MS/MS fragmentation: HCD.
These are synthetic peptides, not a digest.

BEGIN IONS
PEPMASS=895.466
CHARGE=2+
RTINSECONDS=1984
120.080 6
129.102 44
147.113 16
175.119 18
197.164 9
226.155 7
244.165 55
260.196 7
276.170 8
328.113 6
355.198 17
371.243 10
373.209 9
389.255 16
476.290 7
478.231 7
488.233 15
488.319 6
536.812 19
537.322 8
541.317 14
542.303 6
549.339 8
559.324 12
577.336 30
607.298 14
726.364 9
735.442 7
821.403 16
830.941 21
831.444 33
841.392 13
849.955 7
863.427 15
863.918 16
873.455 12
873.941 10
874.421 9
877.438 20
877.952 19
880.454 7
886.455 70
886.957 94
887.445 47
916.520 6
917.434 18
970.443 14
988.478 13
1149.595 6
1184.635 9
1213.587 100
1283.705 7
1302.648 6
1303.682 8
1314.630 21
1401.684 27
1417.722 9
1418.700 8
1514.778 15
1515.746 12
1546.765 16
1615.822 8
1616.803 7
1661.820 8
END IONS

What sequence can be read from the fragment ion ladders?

Converting the precursor at m/z 895.466 (2+) to neutral mass gives 1788.917 Da.

y ions: C-terminus first, starting mass water plus a proton (19.018):
y1 147.113: +128.095 = K
y2 244.165: +97.052 = P
y3 373.209: +129.044 = E
y4 488.233: +115.024 = D
y(n) 917.434: +429.201 = a gap of unknown composition
y(n) 988.478: +71.044 = A
y(n) 1213.587: +225.109 = a gap consistent with P + Q
y(n) 1314.630: +101.043 = T
y(n) 1661.820: +347.190 = a gap of unknown composition
Remaining mass between the last y ion and MH+: 128.10 = K

b ions: N-terminus first, starting mass one proton (1.007):
b2 276.170: +275.163 = a gap consistent with F + K
b3 389.255: +113.085 = L/I
b4 476.290: +87.035 = S
b5 577.336: +101.046 = T
b(n) 1417.722: +840.386 = a gap of unknown composition
b(n) 1546.765: +129.043 = E
Delta (MH+ - H2O - last b): 225.15 = a gap consistent with K + P

The complement of y 1661.820 lies 147.06 from b 276.170: F

Together the steps give KFLST<225.109>A<429.201>DEPK, with each open stretch written as its mass. Mass does not tell L from I, so L stands for either.

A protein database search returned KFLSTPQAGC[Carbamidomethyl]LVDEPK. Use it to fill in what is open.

225.109 Da is PQ, whose residues add up to 225.111.
429.201 Da is GC[Carbamidomethyl]LV, whose residues add up to 429.205.
Peptide mass: 1788.908 Da (calculated).

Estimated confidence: secure
Peak labels:
y1+ 147.113
y2+ 244.165
y3+ 373.209
y4+ 488.233
y8+ 917.434
y9+ 988.478
y11+ 1213.587
y11++ 607.298
y12+ 1314.630
y13+ 1401.684
y14+ 1514.778
y15+ 1661.820
b2+ 276.170
b3+ 389.255
b4+ 476.290
b5+ 577.336
b13+ 1417.722
b14+ 1546.765
y1-H2O+ 129.102
y2-H2O+ 226.155
y3-H2O+ 355.198
b3-H2O+ 371.243
b5-H2O+ 559.324
a5+ 549.339
prec-H2O++ 886.455
prec-NH3++ 886.957
imm(F) 120.080